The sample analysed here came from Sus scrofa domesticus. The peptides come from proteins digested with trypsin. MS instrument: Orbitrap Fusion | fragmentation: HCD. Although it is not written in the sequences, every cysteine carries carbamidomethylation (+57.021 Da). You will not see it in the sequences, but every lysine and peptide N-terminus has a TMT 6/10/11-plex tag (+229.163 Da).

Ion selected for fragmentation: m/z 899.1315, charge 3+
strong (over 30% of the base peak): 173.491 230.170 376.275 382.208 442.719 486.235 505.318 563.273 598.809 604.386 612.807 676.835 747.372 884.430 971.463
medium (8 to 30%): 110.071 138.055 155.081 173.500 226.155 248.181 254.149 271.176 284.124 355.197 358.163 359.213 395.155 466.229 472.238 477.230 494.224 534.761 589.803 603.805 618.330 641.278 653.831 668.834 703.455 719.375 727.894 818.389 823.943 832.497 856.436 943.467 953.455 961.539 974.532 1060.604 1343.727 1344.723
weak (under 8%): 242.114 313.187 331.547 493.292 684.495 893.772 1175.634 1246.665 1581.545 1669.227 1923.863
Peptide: ETGTEHSPGVQPADVEEVVEK
Conf.: 0.99
Could also be: none close
Precursor mass error: -1.0 ppm
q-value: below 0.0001
Measured neutral mass: 2694.373 Da
Residues whose order the peaks leave open: T2-T4
Annotation: 376.28: y1 +K, 505.32: y2 +E, 604.39: y3 +V, 703.46: y4 +V, 832.50: y5 +E, 961.54: y6 +E, 1060.60: y7 +V, 1175.63: y8 +D, 1246.67: y9 +A, 1343.73: y10 +P, 359.21: b1 +E, 618.33: b4 +TGT, 747.37: b5 +E, 884.43: b6 +H, 442.72: b6++, 971.46: b7 +S, 486.24: b7++, 534.76: b8++ +P, 563.27: b9++ +G, 612.81: b10++ +V, 676.84: b11++ +Q, 818.39: b14++ +PAD, 953.46: b7-H2O, 477.23: b7-H2O++, 603.81: b10-H2O++, 719.38: a5, 856.44: a6, 943.47: a7, 155.08: int(PG), 242.11: int(SPG), 254.15: int(PGV), 284.12: int(PAD), 358.16: int(VEE), 382.21: int(PGVQ), 641.28: int(PADVEE), 110.07: imm(H), 230.17: cleaved tag, 1344.72: y10 M+1